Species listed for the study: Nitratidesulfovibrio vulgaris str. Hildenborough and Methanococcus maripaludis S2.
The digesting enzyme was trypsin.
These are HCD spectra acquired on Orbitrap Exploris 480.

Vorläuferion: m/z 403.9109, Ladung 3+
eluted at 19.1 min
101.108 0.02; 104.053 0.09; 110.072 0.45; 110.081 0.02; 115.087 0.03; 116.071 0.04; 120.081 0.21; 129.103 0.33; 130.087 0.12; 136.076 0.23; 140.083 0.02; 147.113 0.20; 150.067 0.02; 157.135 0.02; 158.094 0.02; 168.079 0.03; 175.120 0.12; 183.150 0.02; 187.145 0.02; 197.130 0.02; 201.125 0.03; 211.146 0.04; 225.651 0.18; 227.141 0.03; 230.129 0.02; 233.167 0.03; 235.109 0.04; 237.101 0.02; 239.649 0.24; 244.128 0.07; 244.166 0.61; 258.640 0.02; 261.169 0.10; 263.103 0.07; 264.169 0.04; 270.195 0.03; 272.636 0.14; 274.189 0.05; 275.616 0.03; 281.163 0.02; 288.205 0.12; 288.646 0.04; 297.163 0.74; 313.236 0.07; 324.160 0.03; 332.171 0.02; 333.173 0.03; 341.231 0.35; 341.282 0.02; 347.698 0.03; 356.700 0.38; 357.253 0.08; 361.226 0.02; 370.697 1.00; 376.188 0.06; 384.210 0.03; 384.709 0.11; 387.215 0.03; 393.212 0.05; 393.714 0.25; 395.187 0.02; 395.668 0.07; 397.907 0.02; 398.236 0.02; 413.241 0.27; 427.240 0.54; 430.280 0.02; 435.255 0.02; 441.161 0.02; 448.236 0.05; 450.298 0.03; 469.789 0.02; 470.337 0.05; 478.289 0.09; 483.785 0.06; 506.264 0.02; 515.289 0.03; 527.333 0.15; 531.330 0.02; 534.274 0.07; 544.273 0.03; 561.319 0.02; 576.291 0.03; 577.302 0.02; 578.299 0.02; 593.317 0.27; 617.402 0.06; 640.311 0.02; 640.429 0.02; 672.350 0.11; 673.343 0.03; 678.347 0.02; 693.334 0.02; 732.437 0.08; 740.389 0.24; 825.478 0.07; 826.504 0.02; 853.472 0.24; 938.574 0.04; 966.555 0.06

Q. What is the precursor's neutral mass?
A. Evaluating 3 × (m/z − 1.00728) gives 1208.711 Da.

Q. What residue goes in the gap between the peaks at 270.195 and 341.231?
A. The peaks are 71.036 apart, matching alanine (A) with residue mass 71.037.

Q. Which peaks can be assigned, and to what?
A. {"y1": 147.113, "y2": 244.166, "y3": 357.253, "y4": 470.337, "y5": 617.402, "y6": 732.437, "b2": 270.195, "b3": 341.231, "b4": 478.289, "b4(2+)": 239.649, "b5": 593.317, "b5(2+)": 297.163, "b6": 740.389, "b6(2+)": 370.697, "b7": 853.472, "b7(2+)": 427.240, "b8": 966.555, "b8(2+)": 483.785, "y1-H2O": 129.103, "y1-NH3": 130.087, "y2-NH3": 227.141, "b5-NH3": 576.291, "b5-NH3(2+)": 288.646, "a3": 313.236, "a4": 450.298, "a7": 825.478, "precursor-H2O(3+)": 397.907, "precursor-NH3(3+)": 398.236, "internal-LP-CO": 183.150, "internal-LP": 211.146, "internal-DF-CO": 235.109, "internal-DF": 263.103, "internal-DFL": 376.188, "imm(K)": 101.108, "imm(H)": 110.072, "imm(F)": 120.081}

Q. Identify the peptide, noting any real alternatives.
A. RIAHDFLLPK
Confidence in the match: secure

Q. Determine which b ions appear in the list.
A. b2, b3, b4, b5, b6, b7 and b8.